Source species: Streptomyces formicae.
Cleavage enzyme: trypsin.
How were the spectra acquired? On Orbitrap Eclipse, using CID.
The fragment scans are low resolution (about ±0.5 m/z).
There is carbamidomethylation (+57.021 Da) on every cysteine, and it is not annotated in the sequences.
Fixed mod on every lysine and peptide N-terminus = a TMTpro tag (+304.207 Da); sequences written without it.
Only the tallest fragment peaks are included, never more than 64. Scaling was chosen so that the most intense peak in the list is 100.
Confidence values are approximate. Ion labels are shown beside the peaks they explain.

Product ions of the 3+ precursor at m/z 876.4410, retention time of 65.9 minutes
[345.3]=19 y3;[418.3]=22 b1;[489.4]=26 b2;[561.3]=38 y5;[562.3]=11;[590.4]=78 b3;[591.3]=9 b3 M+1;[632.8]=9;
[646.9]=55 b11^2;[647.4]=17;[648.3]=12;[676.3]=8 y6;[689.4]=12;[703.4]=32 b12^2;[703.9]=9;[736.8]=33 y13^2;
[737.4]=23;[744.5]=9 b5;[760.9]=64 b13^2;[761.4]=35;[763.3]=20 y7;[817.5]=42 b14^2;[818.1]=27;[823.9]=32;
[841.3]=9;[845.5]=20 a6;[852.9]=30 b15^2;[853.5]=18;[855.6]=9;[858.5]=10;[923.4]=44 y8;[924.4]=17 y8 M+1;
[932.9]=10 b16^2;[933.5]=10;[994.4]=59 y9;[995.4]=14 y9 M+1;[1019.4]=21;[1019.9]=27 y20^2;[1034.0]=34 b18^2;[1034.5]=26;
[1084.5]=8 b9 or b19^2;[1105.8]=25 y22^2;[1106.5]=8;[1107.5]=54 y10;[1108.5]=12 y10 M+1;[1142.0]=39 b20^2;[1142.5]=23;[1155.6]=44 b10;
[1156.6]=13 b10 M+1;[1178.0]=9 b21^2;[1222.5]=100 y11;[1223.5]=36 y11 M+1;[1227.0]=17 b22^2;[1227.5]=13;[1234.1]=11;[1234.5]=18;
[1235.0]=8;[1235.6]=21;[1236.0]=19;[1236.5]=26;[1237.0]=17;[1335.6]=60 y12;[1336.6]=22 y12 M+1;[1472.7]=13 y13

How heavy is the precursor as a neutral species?
2626.301 Da = 3 × (m/z − 1.00728).

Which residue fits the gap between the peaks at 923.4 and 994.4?
That is a gap of 71.0, so it matches alanine (A) (residue mass 71.0).

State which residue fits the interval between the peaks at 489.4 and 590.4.
They sit 101.0 apart, and that matches threonine (T) (residue mass 101.0).

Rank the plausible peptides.
LATPGEPGGAHLDLACSDTDAVR, firm

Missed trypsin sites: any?
It has none.

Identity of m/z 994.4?
m/z 994.4 is labelled y9, which refers to the last 9 residues (ACSDTDAVR), charge 1+.

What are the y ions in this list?
y3, y5, y6, y7, y8, y9, y10, y11, y12, y13, y20 and y22.

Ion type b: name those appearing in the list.
b1, b2, b3, b5, b10, b11, b12, b13, b14, b15, b16, b18, b20, b21 and b22.